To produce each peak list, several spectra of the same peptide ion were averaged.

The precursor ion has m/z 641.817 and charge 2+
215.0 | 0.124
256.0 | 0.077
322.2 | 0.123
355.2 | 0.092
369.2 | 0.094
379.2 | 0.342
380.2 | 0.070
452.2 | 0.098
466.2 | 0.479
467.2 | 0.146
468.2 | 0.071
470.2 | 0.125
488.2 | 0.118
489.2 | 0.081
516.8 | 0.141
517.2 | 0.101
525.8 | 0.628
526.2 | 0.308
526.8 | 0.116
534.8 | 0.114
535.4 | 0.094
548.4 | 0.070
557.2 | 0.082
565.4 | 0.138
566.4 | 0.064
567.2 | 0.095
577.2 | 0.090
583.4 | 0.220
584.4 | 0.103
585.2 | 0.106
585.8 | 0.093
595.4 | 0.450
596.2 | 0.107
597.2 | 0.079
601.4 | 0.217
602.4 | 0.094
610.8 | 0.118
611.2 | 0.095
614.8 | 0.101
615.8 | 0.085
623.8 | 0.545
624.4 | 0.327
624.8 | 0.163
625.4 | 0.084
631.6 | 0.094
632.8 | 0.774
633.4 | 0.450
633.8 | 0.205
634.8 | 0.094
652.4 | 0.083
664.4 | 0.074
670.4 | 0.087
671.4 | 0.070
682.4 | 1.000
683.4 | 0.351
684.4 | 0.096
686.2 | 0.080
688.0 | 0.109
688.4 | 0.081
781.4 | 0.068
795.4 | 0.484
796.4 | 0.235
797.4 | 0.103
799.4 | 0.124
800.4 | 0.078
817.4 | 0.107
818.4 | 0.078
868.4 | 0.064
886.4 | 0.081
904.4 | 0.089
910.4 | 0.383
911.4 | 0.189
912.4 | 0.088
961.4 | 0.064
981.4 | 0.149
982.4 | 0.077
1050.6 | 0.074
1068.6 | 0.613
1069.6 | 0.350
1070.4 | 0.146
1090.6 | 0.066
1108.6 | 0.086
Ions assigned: y2 (322.2), y3 (379.2), y4 (466.2), y5 (595.4), y6 (682.4), y7 (795.4), y8 (910.4), y9 (981.4), y10 (1068.6), y10^2 (534.8), b2 (215.0), b5 (488.2), b6 (601.4), b7 (688.4), b8 (817.4), b9 (904.4), b10 (961.4), b11 (1108.6), y6-18 (664.4), y10-18 (1050.6), b4-18 (355.2), b5-18 (470.2), b6-18 (583.4), b7-18 (670.4), b8-18 (799.4), b9-18 (886.4), b11-18 (1090.6), parent-18^2 (632.8), y3 isotope (380.2), y4 isotope (467.2), b6-18 isotope (584.4), b6 isotope (602.4), y6 isotope (683.4), y7 isotope (796.4), b8-18 isotope (800.4), y8 isotope (911.4), y9 isotope (982.4), y10 isotope (1069.6)
Interpretation: LTSADLSESGFR
Posterior probability: 0.99
PTMs: none; Cleavages seen: 10 of 11; Residues whose order the peaks leave open: L1-T2

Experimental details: The sample comes from Danio rerio. Spectra were acquired by CID fragmentation. Low-resolution MS/MS; allow 0.5 m/z on fragment masses.